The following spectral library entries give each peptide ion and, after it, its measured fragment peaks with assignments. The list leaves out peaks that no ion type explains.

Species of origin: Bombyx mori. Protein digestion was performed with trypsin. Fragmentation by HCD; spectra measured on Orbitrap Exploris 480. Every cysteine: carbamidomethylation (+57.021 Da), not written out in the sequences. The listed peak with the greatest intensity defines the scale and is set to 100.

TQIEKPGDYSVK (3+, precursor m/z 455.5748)
147.113	36	y1+
212.103	8	b2-H2O+
215.139	13	internal IE-CO
230.114	32	b2+
240.135	44	internal EK-H2O
243.135	7	internal IE
246.182	6	y2+
251.103	68	internal YS
258.145	6	internal EK
270.109	11	internal PGD
279.098	6	internal DY
333.214	7	y3+
383.194	16	y7++
433.173	7	internal PGDY
447.243	13	y8++
496.278	14	y4+
623.822	8	y11-NH3++
632.338	47	y11++
668.325	13	y6+
747.371	9	y7-H2O+
765.379	100	y7+
893.475	13	y8+
1022.514	6	y9+
Match confidence: very strong, 99%

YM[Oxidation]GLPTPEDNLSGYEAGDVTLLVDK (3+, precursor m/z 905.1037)
197.129	33	internal TL-H2O
199.108	32	internal PT
201.124	33	internal LS
215.140	28	internal TL
262.141	60	y2+
293.116	25	internal YE
361.210	43	y3+
368.129	82	b3+
453.217	75	a4+
456.173	34	internal PEDN
474.295	43	y4+
481.212	71	b4+
587.381	27	y5+
679.316	65	b6+
688.430	42	y6+
787.506	26	y7+
959.545	100	y9+
1030.584	91	y10+
1134.493	46	b10+
1159.629	56	y11+
1379.703	34	y13+
1466.742	34	y14+
Match confidence: very strong, 99%

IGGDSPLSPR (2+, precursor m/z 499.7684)
143.118	9	a2+
171.113	18	b2+
175.119	18	y1+
228.135	4	b3+
255.145	7	y2-NH3+
272.171	9	y2+
285.175	6	y5++
317.110	5	internal GGDS
359.204	8	y3+
472.292	6	y4+
569.342	35	y5+
656.375	42	y6+
771.399	7	y7+
828.422	26	y8+
867.432	6	y9-H2O+
885.445	100	y9+
Match confidence: very strong, 99%